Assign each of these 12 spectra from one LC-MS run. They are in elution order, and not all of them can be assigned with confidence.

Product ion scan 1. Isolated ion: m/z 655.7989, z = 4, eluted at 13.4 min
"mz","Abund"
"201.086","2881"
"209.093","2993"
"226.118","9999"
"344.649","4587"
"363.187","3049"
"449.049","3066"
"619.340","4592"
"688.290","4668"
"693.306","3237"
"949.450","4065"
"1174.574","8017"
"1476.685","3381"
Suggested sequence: DKSDNQAETTQNNPQTNDQKTDK
Confidence: 0.60
Precursor neutral mass: 2619.166 Da
Labelled peaks: y_3 at 363.187, y_5 at 619.340, y_8 at 949.450, y_10 at 1174.574, b_6 at 688.290, b_6^2+ at 344.649, b_2-H2O at 226.118, int. AE at 201.086

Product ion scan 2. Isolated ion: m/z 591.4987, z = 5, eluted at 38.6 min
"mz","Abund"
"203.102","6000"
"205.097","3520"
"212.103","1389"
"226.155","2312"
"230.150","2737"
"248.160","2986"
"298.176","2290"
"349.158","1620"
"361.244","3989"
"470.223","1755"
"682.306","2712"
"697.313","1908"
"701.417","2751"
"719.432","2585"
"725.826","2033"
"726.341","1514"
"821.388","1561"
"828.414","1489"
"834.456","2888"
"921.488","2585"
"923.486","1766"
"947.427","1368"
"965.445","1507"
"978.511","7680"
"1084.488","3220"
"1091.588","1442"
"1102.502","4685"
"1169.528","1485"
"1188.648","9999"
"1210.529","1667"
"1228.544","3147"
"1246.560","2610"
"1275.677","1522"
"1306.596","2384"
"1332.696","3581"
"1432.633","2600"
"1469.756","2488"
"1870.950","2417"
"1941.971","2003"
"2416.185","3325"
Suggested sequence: TTIGFGSPNHAGTSGVHGSPLGSDETKLTK
Confidence: 0.90
Theoretical neutral mass: 2952.4577 Da | Protein: Transketolase (tkt, A0A0B6ALW7) | Precursor neutral mass: 2952.457 Da
Labelled peaks: y_2 at 248.160, y_3 at 361.244, y_6 at 719.432, y_7 at 834.456, y_8 at 921.488, y_9 at 978.511, y_10 at 1091.588, y_11 at 1188.648, y_12 at 1275.677, y_13 at 1332.696, y_14 at 1469.756, y_19 at 1870.950, y_20 at 1941.971, b_2 at 203.102, y_2-H2O at 230.150, y_6-H2O at 701.417, y_25-H2O at 2416.185, b_3-H2O at 298.176, int. GF at 205.097, int. PN at 212.103, int. PLGSD at 470.223

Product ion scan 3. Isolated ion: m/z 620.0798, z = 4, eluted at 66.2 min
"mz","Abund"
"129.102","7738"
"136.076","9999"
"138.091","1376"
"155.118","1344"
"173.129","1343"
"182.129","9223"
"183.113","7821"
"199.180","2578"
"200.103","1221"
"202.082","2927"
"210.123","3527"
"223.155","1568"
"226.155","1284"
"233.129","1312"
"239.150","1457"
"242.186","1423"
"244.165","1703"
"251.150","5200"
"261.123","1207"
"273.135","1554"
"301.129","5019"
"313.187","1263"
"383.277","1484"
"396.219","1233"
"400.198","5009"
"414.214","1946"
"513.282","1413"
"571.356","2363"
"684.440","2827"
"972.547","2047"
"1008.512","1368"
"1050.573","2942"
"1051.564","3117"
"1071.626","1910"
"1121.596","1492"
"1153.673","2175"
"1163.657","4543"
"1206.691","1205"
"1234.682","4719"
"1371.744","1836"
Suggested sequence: LLKDEGYELSNVDCTIIAQKPK
Confidence: 0.60
Precursor neutral mass: 2476.290 Da
Labelled peaks: y_2 at 244.165, y_5 at 571.356, y_6 at 684.440, y_1-H2O at 129.102, y_2-H2O at 226.155, a_2 at 199.180, immonium Y at 136.076

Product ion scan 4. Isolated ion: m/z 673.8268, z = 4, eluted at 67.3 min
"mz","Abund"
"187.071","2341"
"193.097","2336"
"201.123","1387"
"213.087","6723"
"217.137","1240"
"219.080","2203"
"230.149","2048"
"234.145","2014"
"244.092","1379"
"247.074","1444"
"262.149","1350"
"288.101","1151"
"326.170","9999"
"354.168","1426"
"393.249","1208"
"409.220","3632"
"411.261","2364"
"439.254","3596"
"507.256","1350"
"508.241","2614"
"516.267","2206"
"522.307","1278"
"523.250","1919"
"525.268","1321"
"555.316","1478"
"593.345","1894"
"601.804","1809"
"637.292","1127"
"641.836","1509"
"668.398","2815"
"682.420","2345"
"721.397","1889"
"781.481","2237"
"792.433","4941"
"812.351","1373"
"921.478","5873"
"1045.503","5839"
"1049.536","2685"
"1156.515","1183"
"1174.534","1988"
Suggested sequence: TKPDLILMDSSSMVEGGKYDQYSK
Confidence: 0.90
Theoretical neutral mass: 2691.2772 Da | Protein: Periplasmic binding family protein (BG04_5945, A0A0B6AHP9) | Precursor neutral mass: 2691.278 Da
Labelled peaks: y_2 at 234.145, y_4 at 525.268, y_9 at 1045.503, y_9^2+ at 523.250, y_10 at 1174.534, b_2 at 230.149, b_5 at 555.316, b_6 at 668.398, b_7 at 781.481, y_4-H2O at 507.256, y_4-NH3 at 508.241, y_10-H2O at 1156.515, int. EGG at 244.092, int. PDL at 326.170, int. PDLI at 439.254

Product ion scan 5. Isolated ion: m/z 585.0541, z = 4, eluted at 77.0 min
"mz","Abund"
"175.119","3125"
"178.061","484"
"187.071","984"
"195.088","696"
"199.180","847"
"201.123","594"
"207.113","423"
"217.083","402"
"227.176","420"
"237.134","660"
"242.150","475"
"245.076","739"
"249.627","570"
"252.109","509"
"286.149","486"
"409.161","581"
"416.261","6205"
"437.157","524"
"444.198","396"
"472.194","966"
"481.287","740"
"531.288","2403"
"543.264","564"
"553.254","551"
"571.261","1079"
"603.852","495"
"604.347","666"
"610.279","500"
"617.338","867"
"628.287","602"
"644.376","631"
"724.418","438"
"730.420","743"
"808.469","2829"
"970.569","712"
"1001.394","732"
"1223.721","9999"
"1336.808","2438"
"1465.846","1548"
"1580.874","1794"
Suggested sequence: GHGGYVGEDEIPRLNVLDLQR
Confidence: 0.99
Theoretical neutral mass: 2336.1873 Da | Protein: 1,4-dihydroxy-2-naphthoyl-CoA synthase (menB, A0A0B6AH84) | Precursor neutral mass: 2336.187 Da
Labelled peaks: y_1 at 175.119, y_3 at 416.261, y_4 at 531.288, y_5 at 644.376, y_8 at 970.569, y_10 at 1223.721, y_11 at 1336.808, y_12 at 1465.846, y_13 at 1580.874, b_2 at 195.088, b_3 at 252.109, b_5 at 472.194, b_6 at 571.261, b_7 at 628.287, b_10 at 1001.394, y_2-NH3 at 286.149, y_10-NH3^2+ at 603.852, y_12-H2O^2+ at 724.418, b_6-H2O at 553.254, b_7-H2O at 610.279, a_5 at 444.198, a_6 at 543.264, int. GE at 187.071, int. ED-CO at 217.083, int. LQ at 242.150, int. ED at 245.076, int. PRLN at 481.287

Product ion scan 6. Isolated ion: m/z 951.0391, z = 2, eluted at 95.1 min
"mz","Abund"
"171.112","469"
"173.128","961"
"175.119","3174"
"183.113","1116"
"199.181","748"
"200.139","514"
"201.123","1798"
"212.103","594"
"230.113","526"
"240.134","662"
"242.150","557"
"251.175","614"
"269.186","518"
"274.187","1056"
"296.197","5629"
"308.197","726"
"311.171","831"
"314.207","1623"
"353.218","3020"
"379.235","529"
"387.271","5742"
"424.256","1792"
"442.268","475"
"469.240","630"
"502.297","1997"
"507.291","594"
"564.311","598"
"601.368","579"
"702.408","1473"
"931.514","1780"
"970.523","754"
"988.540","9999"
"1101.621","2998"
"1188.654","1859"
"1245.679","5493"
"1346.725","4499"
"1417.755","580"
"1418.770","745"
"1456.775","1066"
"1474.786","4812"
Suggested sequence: ISLLGATGSIGTQTVDIVR
Confidence: 0.99
Theoretical neutral mass: 1900.0629 Da | Protein: 1-deoxy-D-xylulose 5-phosphate reductoisomerase (dxr, A0A0B6AY93) | Precursor neutral mass: 1900.064 Da
Labelled peaks: y_1 at 175.119, y_2 at 274.187, y_3 at 387.271, y_4 at 502.297, y_5 at 601.368, y_6 at 702.408, y_8 at 931.514, y_9 at 988.540, y_10 at 1101.621, y_11 at 1188.654, y_12 at 1245.679, y_13 at 1346.725, y_14 at 1417.755, y_15 at 1474.786, b_2 at 201.123, b_3 at 314.207, y_9-H2O at 970.523, y_15-H2O at 1456.775, b_2-H2O at 183.113, b_3-H2O at 296.197, a_2 at 173.128, int. LG at 171.112, int. TQ-H2O at 212.103, int. TQ at 230.113, int. LGA at 242.150, y_14 13C at 1418.770

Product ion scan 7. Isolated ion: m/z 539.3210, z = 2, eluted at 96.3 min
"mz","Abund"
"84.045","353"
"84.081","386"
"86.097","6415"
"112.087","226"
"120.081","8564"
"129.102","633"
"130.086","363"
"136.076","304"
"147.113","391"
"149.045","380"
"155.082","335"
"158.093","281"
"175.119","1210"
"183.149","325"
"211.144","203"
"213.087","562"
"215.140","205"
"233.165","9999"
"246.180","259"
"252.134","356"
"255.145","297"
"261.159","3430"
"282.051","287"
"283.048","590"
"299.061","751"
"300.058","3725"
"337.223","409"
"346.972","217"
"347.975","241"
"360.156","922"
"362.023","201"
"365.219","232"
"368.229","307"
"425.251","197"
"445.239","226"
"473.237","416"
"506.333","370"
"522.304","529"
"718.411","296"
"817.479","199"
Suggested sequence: FIVPDFIVK
Confidence: 0.99
Theoretical neutral mass: 1076.6270 Da | Precursor neutral mass: 1076.627 Da
Labelled peaks: y_1 at 147.113, y_2 at 246.180, y_4 at 506.333, y_6 at 718.411, y_7 at 817.479, b_2 at 261.159, y_1-H2O at 129.102, y_1-NH3 at 130.086, a_2 at 233.165, int. PD at 213.087, int. PDF at 360.156, int. PDFI at 473.237, immonium K-NH3 at 84.081, immonium L/I at 86.097, immonium F at 120.081

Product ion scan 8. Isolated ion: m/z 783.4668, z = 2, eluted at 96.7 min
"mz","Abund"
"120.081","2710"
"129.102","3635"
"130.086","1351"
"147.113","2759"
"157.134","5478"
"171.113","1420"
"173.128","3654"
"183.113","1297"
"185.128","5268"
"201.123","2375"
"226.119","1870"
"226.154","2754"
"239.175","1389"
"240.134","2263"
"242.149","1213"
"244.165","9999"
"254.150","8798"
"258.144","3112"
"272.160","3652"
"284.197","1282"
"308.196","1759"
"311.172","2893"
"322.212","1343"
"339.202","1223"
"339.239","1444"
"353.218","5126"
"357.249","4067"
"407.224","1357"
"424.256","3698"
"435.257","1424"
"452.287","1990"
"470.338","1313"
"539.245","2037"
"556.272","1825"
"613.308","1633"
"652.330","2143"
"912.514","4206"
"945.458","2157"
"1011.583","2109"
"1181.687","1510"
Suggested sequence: ALSIGLVGNAAEILPK
Confidence: 0.99
Theoretical neutral mass: 1564.9188 Da | Protein: Urocanate hydratase (hutU, A0A0B6ADB8) | Precursor neutral mass: 1564.919 Da
Labelled peaks: y_1 at 147.113, y_2 at 244.165, y_3 at 357.249, y_4 at 470.338, y_9 at 912.514, y_10 at 1011.583, y_12 at 1181.687, b_2 at 185.128, b_3 at 272.160, y_1-H2O at 129.102, y_1-NH3 at 130.086, y_2-H2O at 226.154, y_3-H2O at 339.239, b_3-H2O at 254.150, b_5-H2O at 424.256, a_2 at 157.134, int. IG at 171.113, int. LS-CO at 173.128, int. LS-H2O at 183.113, int. LS at 201.123, int. SIG-H2O at 240.134, int. SIG at 258.144, int. IGL at 284.197

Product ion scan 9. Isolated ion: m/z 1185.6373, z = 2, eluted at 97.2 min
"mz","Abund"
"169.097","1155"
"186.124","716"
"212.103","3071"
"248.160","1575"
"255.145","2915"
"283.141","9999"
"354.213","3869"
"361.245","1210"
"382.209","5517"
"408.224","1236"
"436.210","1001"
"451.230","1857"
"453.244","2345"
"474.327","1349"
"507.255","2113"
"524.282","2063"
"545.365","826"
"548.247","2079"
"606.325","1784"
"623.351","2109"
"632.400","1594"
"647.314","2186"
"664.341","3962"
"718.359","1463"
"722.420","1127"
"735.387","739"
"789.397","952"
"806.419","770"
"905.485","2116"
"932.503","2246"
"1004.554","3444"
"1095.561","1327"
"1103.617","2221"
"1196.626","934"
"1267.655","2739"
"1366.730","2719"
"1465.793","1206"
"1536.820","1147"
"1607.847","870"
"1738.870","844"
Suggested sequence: VPGGAPANVAAVVATYGNESALITK
Confidence: 0.99
Theoretical neutral mass: 2369.2591 Da | Protein: PfkB carbohydrate kinase family protein (BG04_3460, A0A0B6AK37) | Precursor neutral mass: 2369.260 Da
Labelled peaks: y_2 at 248.160, y_3 at 361.245, y_4 at 474.327, y_5 at 545.365, y_6 at 632.400, y_9 at 932.503, y_10 at 1095.561, y_11 at 1196.626, y_12 at 1267.655, y_13 at 1366.730, y_14 at 1465.793, y_15 at 1536.820, y_16 at 1607.847, b_5 at 382.209, b_8 at 664.341, b_11 at 905.485, b_12 at 1004.554, b_13 at 1103.617, b_19 at 1738.870, b_8-NH3 at 647.314, a_5 at 354.213, int. AP at 169.097, int. PGG at 212.103, int. PAN at 283.141, int. PGGAPA at 451.230, int. PANVA at 453.244, int. PANVAA at 524.282

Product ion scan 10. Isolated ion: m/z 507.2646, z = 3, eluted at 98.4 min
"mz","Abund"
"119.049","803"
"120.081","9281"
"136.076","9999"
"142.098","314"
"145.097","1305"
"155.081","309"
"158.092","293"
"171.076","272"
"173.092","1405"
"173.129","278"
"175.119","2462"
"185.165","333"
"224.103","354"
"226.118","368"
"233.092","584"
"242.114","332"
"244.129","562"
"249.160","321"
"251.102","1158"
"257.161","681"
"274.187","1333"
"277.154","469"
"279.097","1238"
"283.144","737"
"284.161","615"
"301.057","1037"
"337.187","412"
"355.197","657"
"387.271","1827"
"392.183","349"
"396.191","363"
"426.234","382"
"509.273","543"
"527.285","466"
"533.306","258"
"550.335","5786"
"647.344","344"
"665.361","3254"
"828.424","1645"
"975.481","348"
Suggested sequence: TAATSLFYDYLVR
Confidence: 0.99
Theoretical neutral mass: 1518.7718 Da | Precursor neutral mass: 1518.772 Da
Labelled peaks: y_1 at 175.119, y_2 at 274.187, y_3 at 387.271, y_4 at 550.335, y_5 at 665.361, y_6 at 828.424, b_2 at 173.092, b_3 at 244.129, y_1-NH3 at 158.092, y_2-NH3 at 257.161, y_4-NH3 at 533.306, b_2-H2O at 155.081, b_3-H2O at 226.118, b_6-H2O at 527.285, a_2 at 145.097, int. YL-CO at 249.160, int. YD-CO at 251.102, int. YL at 277.154, int. YD at 279.097, int. DYL at 392.183, immonium F at 120.081, immonium Y at 136.076

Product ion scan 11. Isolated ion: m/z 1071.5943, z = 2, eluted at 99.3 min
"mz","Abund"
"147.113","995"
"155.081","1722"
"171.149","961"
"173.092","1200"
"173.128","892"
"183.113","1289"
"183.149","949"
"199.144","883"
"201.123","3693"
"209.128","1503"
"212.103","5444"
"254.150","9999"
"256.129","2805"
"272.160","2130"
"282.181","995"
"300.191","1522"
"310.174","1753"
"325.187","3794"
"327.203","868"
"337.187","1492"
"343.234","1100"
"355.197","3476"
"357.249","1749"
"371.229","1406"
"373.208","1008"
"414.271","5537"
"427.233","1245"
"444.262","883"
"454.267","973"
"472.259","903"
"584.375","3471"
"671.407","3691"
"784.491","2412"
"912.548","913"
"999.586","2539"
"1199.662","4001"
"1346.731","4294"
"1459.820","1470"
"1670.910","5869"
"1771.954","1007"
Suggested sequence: ATVVTPNLFEASQLSGLGPIK
Confidence: 0.99
Theoretical neutral mass: 2141.1732 Da | Protein: pyridoxal kinase (pdxK, A0A0B6AL87) | Precursor neutral mass: 2141.174 Da
Labelled peaks: y_1 at 147.113, y_3 at 357.249, y_4 at 414.271, y_6 at 584.375, y_7 at 671.407, y_8 at 784.491, y_9 at 912.548, y_10 at 999.586, y_12 at 1199.662, y_13 at 1346.731, y_14 at 1459.820, y_16 at 1670.910, y_17 at 1771.954, b_2 at 173.092, b_3 at 272.160, b_4 at 371.229, b_2-H2O at 155.081, b_3-H2O at 254.150, b_5-H2O at 454.267, a_4 at 343.234, int. VV-CO at 171.149, int. TV-CO at 173.128, int. TV-H2O at 183.113, int. VV at 199.144, int. TV at 201.123, int. PN at 212.103, int. TVV-H2O at 282.181, int. TVV at 300.191, int. PNL at 325.187

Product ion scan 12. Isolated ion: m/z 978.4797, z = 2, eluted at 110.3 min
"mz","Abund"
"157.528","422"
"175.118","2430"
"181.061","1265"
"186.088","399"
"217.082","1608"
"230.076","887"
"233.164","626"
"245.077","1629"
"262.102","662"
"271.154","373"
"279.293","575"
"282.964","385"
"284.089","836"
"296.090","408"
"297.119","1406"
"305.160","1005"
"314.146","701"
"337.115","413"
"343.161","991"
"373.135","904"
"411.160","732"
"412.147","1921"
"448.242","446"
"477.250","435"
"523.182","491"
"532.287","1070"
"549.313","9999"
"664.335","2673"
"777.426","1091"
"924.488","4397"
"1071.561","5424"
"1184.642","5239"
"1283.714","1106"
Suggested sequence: DEQGQDVLFFIDNIFR
Confidence: 0.99
Theoretical neutral mass: 1954.9425 Da | Protein: ATP synthase subunit beta (atpD, A0A0B6ASD8) | Precursor neutral mass: 1954.945 Da
Labelled peaks: y_1 at 175.118, y_4 at 549.313, y_5 at 664.335, y_6 at 777.426, y_7 at 924.488, y_8 at 1071.561, y_9 at 1184.642, y_10 at 1283.714, b_2 at 245.077, b_3 at 373.135, y_2-NH3 at 305.160, y_4-NH3 at 532.287, b_4-H2O at 412.147, a_2 at 217.082, int. QG at 186.088, int. DN at 230.076, int. QGQ at 314.146, int. QDV at 343.161

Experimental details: The specimen is from Priestia megaterium NBRC 15308 = ATCC 14581. Sample details: strain: NBRC 15308 (ATCC 14581). The sample was digested using trypsin. Tandem mass spectra were obtained on Q Exactive.